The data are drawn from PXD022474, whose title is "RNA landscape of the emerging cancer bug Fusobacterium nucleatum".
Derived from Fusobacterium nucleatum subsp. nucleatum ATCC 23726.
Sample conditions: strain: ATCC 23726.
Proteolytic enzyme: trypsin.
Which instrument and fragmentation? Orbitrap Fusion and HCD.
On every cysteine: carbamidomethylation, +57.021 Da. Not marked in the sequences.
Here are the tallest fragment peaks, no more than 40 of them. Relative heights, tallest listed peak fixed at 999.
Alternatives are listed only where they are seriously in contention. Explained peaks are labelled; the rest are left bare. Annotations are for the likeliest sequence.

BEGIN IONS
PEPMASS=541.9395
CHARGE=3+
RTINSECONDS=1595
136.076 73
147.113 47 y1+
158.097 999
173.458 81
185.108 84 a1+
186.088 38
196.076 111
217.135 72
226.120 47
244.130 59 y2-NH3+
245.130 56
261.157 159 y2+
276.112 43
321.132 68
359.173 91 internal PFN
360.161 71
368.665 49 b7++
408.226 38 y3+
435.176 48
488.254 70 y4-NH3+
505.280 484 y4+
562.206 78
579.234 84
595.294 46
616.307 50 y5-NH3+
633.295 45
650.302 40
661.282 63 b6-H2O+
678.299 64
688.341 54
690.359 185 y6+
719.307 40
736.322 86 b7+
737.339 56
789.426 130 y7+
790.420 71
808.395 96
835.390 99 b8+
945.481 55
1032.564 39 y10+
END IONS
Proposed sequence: [Delta:H(2)C(2)]-WAGHNSGVVGQPFNK, fairly confident
PTMs: an acetaldehyde adduct on the N-terminus; Explained intensity: 42%; Bond coverage: 8 of 14; Organism: Fusobacterium nucleatum